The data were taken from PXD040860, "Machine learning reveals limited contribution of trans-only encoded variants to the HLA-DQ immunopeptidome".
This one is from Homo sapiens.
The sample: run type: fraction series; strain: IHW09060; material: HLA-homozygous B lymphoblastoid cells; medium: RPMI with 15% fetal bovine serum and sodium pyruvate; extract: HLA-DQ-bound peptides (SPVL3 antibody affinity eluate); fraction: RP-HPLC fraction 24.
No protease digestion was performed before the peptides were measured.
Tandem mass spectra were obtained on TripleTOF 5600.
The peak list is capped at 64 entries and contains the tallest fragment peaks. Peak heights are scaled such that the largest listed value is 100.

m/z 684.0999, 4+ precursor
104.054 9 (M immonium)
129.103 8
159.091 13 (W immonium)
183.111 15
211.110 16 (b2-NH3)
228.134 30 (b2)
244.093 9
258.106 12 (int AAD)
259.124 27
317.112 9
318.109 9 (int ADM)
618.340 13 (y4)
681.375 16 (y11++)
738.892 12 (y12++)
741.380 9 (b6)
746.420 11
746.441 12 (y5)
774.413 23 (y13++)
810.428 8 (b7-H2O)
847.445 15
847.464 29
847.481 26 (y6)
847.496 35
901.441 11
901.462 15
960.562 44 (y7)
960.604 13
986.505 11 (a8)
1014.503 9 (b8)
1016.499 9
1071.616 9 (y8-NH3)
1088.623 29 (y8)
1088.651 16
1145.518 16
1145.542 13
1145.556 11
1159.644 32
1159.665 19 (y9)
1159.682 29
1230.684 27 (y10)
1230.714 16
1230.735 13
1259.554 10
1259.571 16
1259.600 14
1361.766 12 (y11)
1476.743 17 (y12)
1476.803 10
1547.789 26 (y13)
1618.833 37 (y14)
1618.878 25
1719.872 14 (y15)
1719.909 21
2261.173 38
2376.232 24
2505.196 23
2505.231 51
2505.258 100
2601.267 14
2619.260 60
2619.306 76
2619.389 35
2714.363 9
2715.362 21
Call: LNEDLRSWTAADMAAQITKRKWE (secure)
Molecular formula: C119H189N35O37S
Precursor mass error: +0.0 ppm
Bonds covered: 14 of 22
Neutral mass: 2732.370 Da
Stretches of unproven order: L1-N2, E3-R6, S7-W8, R20-E23